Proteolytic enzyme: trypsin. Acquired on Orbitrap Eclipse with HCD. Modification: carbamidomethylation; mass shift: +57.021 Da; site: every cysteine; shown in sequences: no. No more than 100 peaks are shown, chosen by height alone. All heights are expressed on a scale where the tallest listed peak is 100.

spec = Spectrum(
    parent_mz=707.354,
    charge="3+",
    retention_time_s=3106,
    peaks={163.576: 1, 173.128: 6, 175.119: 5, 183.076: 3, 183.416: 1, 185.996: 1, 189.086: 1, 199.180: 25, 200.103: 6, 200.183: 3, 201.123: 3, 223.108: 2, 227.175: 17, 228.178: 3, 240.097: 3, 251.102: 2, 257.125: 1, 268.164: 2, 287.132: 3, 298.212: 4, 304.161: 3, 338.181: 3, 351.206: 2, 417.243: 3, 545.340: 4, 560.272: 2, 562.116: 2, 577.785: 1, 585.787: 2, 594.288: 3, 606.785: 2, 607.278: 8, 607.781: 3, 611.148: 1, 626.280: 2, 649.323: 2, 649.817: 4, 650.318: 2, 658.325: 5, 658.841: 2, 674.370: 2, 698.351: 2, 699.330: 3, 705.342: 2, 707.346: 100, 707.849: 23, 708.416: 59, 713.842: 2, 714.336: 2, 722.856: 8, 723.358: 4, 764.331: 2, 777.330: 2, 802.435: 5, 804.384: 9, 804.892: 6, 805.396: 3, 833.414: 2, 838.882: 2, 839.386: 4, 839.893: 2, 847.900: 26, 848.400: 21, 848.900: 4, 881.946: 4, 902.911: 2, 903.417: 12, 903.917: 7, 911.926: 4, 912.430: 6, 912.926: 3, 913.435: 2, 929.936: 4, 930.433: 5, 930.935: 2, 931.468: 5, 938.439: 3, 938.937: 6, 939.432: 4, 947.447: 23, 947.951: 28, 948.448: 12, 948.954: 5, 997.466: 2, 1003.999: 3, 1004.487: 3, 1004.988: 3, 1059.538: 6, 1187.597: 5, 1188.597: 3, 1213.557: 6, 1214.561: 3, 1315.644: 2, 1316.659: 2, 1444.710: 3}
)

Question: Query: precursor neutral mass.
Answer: 2119.040 Da, i.e. (m/z − 1.00728) × 3.

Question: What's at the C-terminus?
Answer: Arginine [R].

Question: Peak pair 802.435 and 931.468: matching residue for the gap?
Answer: A difference of 129.033 is observed; it matches glutamate (E), residue mass 129.043.

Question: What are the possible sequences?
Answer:
  LLAQSYEQQQEQEKLER [high, 99%]

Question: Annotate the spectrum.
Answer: [(175.119, "y1"), (304.161, "y2"), (417.243, "y3"), (545.340, "y4"), (674.370, "y5"), (802.435, "y6"), (931.468, "y7"), (1059.538, "y8"), (1187.597, "y9"), (1315.644, "y10"), (658.325, "y10^2+"), (1444.710, "y11"), (722.856, "y11^2+"), (804.384, "y12^2+"), (847.900, "y13^2+"), (911.926, "y14^2+"), (947.447, "y15^2+"), (1003.999, "y16^2+"), (227.175, "b2"), (298.212, "b3"), (287.132, "y2-NH3"), (585.787, "y9-NH3^2+"), (649.323, "y10-H2O^2+"), (649.817, "y10-NH3^2+"), (713.842, "y11-H2O^2+"), (838.882, "y13-H2O^2+"), (839.386, "y13-NH3^2+"), (902.911, "y14-H2O^2+"), (903.417, "y14-NH3^2+"), (938.439, "y15-H2O^2+"), (938.937, "y15-NH3^2+"), (199.180, "a2"), (200.103, "internal-AQ"), (223.108, "internal-SY-CO"), (251.102, "internal-SY"), (257.125, "internal-QQ"), (200.183, "a2 13C"), (228.178, "b2 13C"), (650.318, "y10-NH3^2+ 13C"), (723.358, "y11^2+ 13C"), (804.892, "y12^2+ 13C"), (805.396, "y12^2+ 13C2"), (839.893, "y13-NH3^2+ 13C"), (848.400, "y13^2+ 13C"), (848.900, "y13^2+ 13C2"), (903.917, "y14-NH3^2+ 13C"), (912.430, "y14^2+ 13C"), (912.926, "y14^2+ 13C2"), (913.435, "y14^2+ 13C3"), (939.432, "y15-NH3^2+ 13C"), (947.951, "y15^2+ 13C"), (948.448, "y15^2+ 13C2"), (948.954, "y15^2+ 13C3"), (1188.597, "y9 13C"), (1316.659, "y10 13C")]